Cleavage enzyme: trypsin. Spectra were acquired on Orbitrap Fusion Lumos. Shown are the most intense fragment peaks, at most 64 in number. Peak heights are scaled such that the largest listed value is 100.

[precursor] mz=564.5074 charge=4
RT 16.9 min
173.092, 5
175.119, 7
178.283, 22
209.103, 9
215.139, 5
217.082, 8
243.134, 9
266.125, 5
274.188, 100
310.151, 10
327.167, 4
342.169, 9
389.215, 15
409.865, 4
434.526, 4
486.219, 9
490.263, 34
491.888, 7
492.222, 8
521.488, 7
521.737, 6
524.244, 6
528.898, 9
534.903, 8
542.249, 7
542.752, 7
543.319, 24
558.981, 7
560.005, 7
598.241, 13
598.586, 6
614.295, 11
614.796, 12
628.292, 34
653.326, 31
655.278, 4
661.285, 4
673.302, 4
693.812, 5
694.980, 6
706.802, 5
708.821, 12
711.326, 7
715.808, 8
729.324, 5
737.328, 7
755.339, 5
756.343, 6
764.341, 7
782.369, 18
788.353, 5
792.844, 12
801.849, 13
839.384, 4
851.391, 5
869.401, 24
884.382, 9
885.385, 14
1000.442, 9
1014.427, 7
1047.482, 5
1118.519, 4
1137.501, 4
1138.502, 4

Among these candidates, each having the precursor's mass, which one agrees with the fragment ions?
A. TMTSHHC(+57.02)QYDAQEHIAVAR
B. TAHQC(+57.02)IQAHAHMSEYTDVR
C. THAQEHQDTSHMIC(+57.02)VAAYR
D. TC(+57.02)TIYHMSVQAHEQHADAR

Answer: B

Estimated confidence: 99%
Explained peaks:
173.09  b2+
175.12  y1+
209.10  internal AH
217.08  internal SE
266.13  internal HQ
274.19  y2+
310.15  b3+
327.17  y5++
389.22  y3+
490.26  y4+
491.89  b13+++
492.22  b13+++ M+1
521.49  y17++++
521.74  y17++++ M+1
524.24  b9++
534.90  b14+++
560.01  precursor-H2O++++
598.24  b5+
628.29  b11++
653.33  y5+
661.29  b17+++
673.30  y11++
693.81  b12++
694.98  y17+++
708.82  y12++
711.33  b6+
737.33  b13++
764.34  y13-NH3++
782.37  y6+
792.84  b14-H2O++
801.85  b14++
839.38  b7+
851.39  y7-H2O+
869.40  y7+
1000.44  y8+
1047.48  b9+
1118.52  b10+
1137.50  y9+
1138.50  y9+ M+1